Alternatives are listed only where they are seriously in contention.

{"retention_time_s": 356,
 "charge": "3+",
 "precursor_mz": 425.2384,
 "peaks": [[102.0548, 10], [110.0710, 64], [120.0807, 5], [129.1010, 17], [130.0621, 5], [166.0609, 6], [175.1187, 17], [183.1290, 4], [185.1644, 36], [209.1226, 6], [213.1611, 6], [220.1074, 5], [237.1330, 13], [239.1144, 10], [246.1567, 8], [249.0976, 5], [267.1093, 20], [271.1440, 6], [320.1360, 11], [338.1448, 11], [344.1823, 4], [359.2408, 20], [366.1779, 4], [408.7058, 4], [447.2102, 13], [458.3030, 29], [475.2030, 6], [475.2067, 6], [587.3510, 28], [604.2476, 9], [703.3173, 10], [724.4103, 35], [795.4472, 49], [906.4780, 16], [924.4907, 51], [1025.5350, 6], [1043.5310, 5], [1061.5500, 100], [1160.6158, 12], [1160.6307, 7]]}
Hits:
#1 IVHEAHEVLAR (confident)
Modified residues: none
Calculated monoisotopic mass: 1272.6939 Da
Precursor mass error: -0.4 ppm
Bond coverage: 10 of 10
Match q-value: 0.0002
Measured neutral mass: 1272.693 Da
Stretches of unproven order: none
Fragment annotation: 175.1187: y1+ | 246.1567: y2+ | 359.2408: y3+ | 587.3510: y5+ | 724.4103: y6+ | 795.4472: y7+ | 924.4907: y8+ | 1061.5500: y9+ | 1160.6158: y10+ | 213.1611: b2+ | 344.1823: b6++ | 408.7058: b7++ | 906.4780: y8-H2O+ | 1043.5310: y9-H2O+ | 185.1644: a2+ | 237.1330: internal VH | 239.1144: internal HE-CO | 249.0976: internal HE-H2O | 267.1093: internal HE | 320.1360: internal HEA-H2O | 338.1448: internal HEA | 366.1779: internal VHE | 475.2067: internal HEAH | 102.0548: immonium E | 110.0710: immonium H

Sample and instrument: The proteins had been digested by trypsin.